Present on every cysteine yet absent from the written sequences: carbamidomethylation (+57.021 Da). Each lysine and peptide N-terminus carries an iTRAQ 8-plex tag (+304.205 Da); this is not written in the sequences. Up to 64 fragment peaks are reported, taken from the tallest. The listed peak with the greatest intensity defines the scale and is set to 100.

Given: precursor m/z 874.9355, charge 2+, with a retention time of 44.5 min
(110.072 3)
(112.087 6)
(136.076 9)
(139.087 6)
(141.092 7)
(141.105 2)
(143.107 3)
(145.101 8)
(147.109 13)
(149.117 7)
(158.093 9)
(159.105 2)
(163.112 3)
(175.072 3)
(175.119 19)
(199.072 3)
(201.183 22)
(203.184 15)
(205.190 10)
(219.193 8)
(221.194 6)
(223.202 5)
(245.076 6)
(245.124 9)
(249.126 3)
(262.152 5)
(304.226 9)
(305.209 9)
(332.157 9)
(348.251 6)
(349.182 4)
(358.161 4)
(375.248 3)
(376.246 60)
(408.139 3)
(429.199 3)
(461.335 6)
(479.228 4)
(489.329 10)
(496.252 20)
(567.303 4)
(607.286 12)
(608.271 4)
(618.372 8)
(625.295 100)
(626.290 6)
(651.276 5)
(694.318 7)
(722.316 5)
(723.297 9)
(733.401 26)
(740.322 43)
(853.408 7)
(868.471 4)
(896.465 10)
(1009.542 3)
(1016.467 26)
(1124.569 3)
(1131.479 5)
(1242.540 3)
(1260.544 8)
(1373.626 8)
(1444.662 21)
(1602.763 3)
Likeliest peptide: AIEDYIN(deam)EFSSR, 99%
Mods: deamidation on N7 | Molecular formula: C70[13C]7H117N18[15N]O27 | Monoisotopic mass: 1747.8571 Da | Mass error: -0.4 ppm | Share of listed intensity explained: 72% | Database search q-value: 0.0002 | Measured neutral mass: 1747.856 Da
Fragment annotation:
y1: 175.119
y2: 262.152
y3: 349.182
y4: 496.252
y5: 625.295
y6: 740.322
y7: 853.408
y8: 1016.467
y9: 1131.479
y10: 1260.544
y11: 1373.626
b1: 376.246
b2: 489.329
b3: 618.372
b4: 733.401
b5: 896.465
b6: 1009.542
b7: 1124.569
y1-NH3: 158.093
y2-NH3: 245.124
y3-NH3: 332.157
y4-NH3: 479.228
y5-H2O: 607.286
y5-NH3: 608.271
y6-H2O: 722.316
y6-NH3: 723.297
y10-H2O: 1242.540
a1: 348.251
a2: 461.335
a5: 868.471
internal SS: 175.072
internal ED: 245.076
internal IED: 358.161
internal EDY: 408.139
Imm-R-NH3: 112.087
Imm-Y: 136.076
tag ion: 305.209

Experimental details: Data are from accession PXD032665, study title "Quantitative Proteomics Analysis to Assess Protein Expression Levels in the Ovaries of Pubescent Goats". Sample from Capra hircus. Experimental condition: strain: Anhui white goat; material: ovary; itraq mix: prepubertal and pubertal ovaries. Proteins were digested with trypsin. What were the spectra measured on? Q Exactive HF.